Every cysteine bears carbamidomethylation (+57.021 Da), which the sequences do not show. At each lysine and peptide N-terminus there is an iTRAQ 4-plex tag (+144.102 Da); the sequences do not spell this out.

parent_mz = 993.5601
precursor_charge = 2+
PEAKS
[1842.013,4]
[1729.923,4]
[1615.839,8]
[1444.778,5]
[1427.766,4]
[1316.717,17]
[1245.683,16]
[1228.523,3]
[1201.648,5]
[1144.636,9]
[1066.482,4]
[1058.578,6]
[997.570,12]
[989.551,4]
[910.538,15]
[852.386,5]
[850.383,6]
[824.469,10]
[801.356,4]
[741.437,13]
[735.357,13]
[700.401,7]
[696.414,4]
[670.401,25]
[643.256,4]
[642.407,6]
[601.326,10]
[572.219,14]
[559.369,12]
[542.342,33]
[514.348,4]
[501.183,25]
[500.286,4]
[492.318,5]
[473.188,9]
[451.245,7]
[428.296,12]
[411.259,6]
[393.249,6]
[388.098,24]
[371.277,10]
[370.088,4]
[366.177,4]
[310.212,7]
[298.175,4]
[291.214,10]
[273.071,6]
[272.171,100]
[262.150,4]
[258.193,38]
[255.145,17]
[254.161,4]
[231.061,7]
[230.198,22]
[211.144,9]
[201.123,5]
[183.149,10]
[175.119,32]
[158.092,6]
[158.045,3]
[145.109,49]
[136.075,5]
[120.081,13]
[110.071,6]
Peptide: LLGNQATFSPIVTVEPR [firm, 99%]
Chemical formula: C87[13C]3H148N23[15N]O26
Calculated monoisotopic mass: 1985.1068 Da
Precursor mass error: -0.6 ppm
Residues whose order the peaks leave open: P10-I11, V14-E15
Annotated peaks: y1 at 175.119 | y2 at 272.171 | y4 at 500.286 | y5 at 601.326 | y6 at 700.401 | y8 at 910.538 | y9 at 997.570 | y10 at 1144.636 | y11 at 1245.683 | y12 at 1316.717 | y13 at 1444.778 | y15 at 1615.839 | b1 at 258.193 | b2 at 371.277 | b3 at 428.296 | b4 at 542.342 | b5 at 670.401 | b6 at 741.437 | b8 at 989.551 | y1-NH3 at 158.092 | y2-H2O at 254.161 | y2-NH3 at 255.145 | y13-NH3 at 1427.766 | b7-H2O at 824.469 | b9-H2O at 1058.578 | a1 at 230.198 | a4 at 514.348 | a5 at 642.407 | internal-PI-CO at 183.149 | internal-VT at 201.123 | internal-PI at 211.144 | internal-SPI at 298.175 | internal-PIV at 310.212 | internal-PIVT at 411.259 | immonium F at 120.081 | cleaved tag at 145.109

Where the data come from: The biological material was derived from Mus musculus. The sample: material: sperm; itraq mix: Cmtm4 knockout and wild type. Proteolysis: trypsin. Acquired on Q Exactive.